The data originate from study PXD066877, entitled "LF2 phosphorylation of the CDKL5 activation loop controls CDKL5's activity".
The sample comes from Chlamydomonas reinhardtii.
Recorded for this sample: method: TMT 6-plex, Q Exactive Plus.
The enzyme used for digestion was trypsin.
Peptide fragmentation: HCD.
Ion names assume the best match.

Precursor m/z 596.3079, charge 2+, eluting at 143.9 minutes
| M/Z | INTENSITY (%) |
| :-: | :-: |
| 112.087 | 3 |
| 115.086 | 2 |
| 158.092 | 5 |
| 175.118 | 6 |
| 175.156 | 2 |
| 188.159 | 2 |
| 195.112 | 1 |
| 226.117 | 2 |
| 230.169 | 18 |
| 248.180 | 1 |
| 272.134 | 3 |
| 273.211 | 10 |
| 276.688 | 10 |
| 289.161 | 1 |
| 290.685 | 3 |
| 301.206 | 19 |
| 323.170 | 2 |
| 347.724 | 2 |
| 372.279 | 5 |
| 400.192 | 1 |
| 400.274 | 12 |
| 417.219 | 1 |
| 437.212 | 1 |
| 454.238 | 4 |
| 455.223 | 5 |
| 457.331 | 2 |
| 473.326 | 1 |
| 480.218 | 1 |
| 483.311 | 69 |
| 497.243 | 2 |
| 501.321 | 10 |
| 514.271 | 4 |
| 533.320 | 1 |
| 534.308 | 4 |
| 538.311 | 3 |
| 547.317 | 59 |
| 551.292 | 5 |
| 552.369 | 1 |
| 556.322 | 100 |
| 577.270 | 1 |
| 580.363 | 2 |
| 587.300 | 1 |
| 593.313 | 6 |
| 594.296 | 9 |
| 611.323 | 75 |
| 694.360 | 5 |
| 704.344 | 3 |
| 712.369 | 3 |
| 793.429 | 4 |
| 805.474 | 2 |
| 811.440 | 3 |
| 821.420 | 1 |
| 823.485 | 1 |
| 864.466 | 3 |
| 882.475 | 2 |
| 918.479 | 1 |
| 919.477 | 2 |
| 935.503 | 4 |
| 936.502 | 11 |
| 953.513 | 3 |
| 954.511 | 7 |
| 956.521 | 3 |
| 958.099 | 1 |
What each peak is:
ion	m/z
y1+	175.12
y3+	289.16
y4+	417.22
y5+	514.27
y6+	611.32
b1+	301.21
b2+	400.27
y1-NH3+	158.09
y3-NH3+	272.13
y4-NH3+	400.19
y5-NH3+	497.24
y6-NH3+	594.30
y7-H3PO4+	694.36
y8-H3PO4+	793.43
b3-H3PO4+	483.31
b4-H3PO4+	580.36
b6-H3PO4+	805.47
a1+	273.21
a2+	372.28
parent-H3PO4++	547.32
parent-H2O++	587.30
internal PP	195.11
internal PQ	226.12
internal PPQ	323.17
internal PPQGG	437.21
imm R-NH3	112.09
tag ion	230.17
Leading candidate: [+229.1629]-AVT[+79.9663]PPQGGR
Match confidence: firm, 99%
Mods: a TMT 6/10/11-plex tag on the N-terminus and phosphorylation on T3
Explained intensity: 60%
Bond coverage: 7 of 8
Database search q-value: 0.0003
Protein match: adenylate kinase (CHLRE_12g519950v5, A0A2K3D425)
Protein positions: 1862-1870
Species: Chlamydomonas reinhardtii
Stretches of unproven order: none